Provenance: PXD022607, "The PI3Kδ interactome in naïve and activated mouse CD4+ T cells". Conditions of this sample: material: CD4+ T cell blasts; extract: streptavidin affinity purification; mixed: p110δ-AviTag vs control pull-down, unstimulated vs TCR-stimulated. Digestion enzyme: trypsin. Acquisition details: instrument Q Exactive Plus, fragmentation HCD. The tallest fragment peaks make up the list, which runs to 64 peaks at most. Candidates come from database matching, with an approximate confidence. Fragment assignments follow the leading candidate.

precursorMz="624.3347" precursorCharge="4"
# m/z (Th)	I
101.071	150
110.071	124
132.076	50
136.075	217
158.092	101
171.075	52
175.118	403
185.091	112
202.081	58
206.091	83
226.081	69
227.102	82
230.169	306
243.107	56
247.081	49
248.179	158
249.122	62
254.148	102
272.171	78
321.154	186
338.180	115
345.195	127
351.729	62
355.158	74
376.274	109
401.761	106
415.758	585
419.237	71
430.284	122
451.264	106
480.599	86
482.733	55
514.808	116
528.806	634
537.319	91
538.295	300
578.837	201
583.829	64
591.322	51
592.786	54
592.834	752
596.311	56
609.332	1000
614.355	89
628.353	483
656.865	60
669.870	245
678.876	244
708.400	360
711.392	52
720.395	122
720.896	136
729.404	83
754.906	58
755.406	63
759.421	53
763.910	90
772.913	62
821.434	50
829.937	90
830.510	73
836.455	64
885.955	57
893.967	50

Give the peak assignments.
101.071 [imm(Q)] | 136.075 [imm(Y)] | 158.092 [y1-NH3] | 175.118 [y1] | 202.081 [internal SN] | 227.102 [internal PE] | 230.169 [cleaved tag] | 243.107 [internal NQ] | 321.154 [y2-NH3] | 338.180 [y2] | 345.195 [b1] | 351.729 [b2 2+] | 355.158 [internal QPE] | 415.758 [b3 2+] | 451.264 [y3] | 528.806 [b5 2+] | 538.295 [y4] | 583.829 [b6-H2O 2+] | 591.322 [y5-H2O] | 592.834 [b6 2+] | 609.332 [y5] | 628.353 [b7 2+] | 669.870 [b8-H2O 2+] | 678.876 [b8 2+] | 708.400 [y6] | 720.395 [b9-H2O 2+] | 720.896 [b9-H2O 2+ 13C] | 729.404 [b9 2+] | 763.910 [b10-H2O 2+] | 772.913 [b10 2+] | 829.937 [b11 2+] | 830.510 [b3] | 836.455 [y7] | 893.967 [b12 2+]

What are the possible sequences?
(tmt)-DK(tmt)QPEQATTSNQVASLYR
How sure: 99%

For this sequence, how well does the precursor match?
m/z calculated: 624.3380. Resulting error: -5.3 ppm.